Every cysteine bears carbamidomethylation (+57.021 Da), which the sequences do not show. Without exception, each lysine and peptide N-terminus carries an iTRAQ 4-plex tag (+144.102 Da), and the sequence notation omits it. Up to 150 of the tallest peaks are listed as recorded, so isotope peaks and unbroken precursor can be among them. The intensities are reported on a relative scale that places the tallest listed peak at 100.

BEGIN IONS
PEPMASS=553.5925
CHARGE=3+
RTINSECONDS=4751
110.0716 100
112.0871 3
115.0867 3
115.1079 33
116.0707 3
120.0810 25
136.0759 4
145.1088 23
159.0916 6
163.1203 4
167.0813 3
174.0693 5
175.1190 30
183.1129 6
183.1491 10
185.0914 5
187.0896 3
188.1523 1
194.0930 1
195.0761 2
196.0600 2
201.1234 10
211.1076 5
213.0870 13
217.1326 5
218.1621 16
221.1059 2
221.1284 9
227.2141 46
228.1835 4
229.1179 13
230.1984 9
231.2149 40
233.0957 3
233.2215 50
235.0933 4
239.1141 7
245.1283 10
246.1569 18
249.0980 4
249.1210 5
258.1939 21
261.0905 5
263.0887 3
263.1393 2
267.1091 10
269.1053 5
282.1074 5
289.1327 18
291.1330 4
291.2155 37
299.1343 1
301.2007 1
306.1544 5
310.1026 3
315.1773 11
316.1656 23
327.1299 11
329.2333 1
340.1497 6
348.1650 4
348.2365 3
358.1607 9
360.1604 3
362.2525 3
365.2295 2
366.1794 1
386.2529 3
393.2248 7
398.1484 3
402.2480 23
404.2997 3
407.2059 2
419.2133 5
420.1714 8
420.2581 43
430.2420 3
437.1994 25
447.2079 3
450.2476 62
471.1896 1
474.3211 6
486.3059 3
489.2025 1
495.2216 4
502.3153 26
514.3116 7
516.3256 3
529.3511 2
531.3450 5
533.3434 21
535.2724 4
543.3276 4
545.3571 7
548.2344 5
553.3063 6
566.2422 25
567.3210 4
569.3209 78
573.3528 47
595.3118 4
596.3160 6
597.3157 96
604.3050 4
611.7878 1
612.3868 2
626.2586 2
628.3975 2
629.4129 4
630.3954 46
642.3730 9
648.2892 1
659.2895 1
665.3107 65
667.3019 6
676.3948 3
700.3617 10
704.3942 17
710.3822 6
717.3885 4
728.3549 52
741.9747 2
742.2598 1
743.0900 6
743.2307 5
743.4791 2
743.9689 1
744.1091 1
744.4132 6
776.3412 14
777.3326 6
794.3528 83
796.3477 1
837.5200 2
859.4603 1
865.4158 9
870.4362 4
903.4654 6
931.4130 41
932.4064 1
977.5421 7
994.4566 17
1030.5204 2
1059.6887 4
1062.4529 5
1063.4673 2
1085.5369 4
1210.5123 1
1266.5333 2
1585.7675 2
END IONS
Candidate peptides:
  TFGFMHEVEMMR | very high
Matched intensity: 55%
Bond coverage: 10 of 11
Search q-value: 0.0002
Protein: UDP-3-O-acyl-N-acetylglucosamine deacetylase (lpxC, Q5F569)
Protein's organism: Neisseria gonorrhoeae
Peak annotations: immonium H (110.0716); immonium R-NH3 (112.0871); reporter (115.1079); immonium F (120.0810); whole tag (145.1088); y1+ (175.1190); EV-CO internal (201.1234); EV-H2O internal (211.1076); a1+ (218.1621); EV internal (229.1179); EM-CO internal (233.0957); MM-CO internal (235.0933); HE-CO internal (239.1141); b1+ (246.1569); HE-H2O internal (249.0980); EM internal (261.0905); MM internal (263.0887); HE internal (267.1091); MH internal (269.1053); y2-NH3+ (289.1327); EVE-H2O internal (340.1497); HEV-H2O internal (348.1650); EVE internal (358.1607); VEM internal (360.1604); a2+ (365.2295); HEV internal (366.1794); b2+ (393.2248); MHE internal (398.1484); y3-NH3+ (420.1714); y3+ (437.1994); b3+ (450.2476); EVEM internal (489.2025); HEVE internal (495.2216); y4-H2O+ (548.2344); y4+ (566.2422); a4+ (569.3209); b4+ (597.3157); b9++ (611.7878); y5-NH3+ (648.2892); y5+ (665.3107); a5+ (700.3617); b5+ (728.3549); y6-H2O+ (776.3412); y6-NH3+ (777.3326); y6+ (794.3528); b6+ (865.4158); y7+ (931.4130); b7+ (994.4566); y8+ (1062.4529); y10+ (1266.5333)
Likely interfering peptide: ALGQQIWLDNLSR, charge 3, m/z 553.31; its peaks: b2+ (329.2333); b3+ (386.2529); b4+ (514.3116); y5+ (604.3050); b5+ (642.3730); y6+ (717.3885); y7+ (903.4654)

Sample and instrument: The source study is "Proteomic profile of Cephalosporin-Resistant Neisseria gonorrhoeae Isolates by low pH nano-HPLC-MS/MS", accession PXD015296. Sample organism: Neisseria gonorrhoeae. The digest was prepared with trypsin. Spectra were acquired on Q Exactive.